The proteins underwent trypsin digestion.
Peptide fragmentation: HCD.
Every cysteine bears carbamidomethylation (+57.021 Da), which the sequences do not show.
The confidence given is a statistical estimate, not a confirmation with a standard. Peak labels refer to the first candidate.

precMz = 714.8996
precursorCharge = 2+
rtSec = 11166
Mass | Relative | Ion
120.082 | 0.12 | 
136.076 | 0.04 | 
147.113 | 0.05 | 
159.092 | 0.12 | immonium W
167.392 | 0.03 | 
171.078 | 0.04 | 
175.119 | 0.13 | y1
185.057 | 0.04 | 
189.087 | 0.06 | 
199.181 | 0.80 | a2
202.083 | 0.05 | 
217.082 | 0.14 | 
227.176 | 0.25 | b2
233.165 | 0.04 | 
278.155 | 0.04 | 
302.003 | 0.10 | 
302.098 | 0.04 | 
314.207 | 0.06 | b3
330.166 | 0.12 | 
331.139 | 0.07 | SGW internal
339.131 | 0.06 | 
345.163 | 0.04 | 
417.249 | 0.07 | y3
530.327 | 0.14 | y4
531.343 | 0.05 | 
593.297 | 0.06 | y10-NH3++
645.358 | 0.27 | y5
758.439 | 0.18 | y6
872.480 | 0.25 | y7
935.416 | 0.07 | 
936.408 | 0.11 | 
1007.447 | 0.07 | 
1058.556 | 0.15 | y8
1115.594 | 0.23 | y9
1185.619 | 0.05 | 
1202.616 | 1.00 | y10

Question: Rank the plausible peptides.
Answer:
1. LISGWNIDILER - 99%

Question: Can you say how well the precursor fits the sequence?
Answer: Compared with the calculated m/z (714.8959), the error amounts to +5.2 ppm.

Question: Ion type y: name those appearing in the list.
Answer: y1, y3, y4, y5, y6, y7, y8, y9 and y10.

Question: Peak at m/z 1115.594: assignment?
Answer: The peak at m/z 1115.594 is assigned to y9, which represents the last 9 residues (GWNIDILER), charge 1+.

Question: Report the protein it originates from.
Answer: Myomesin-3 (MYOM3, Q5VTT5), residues 1008 to 1019.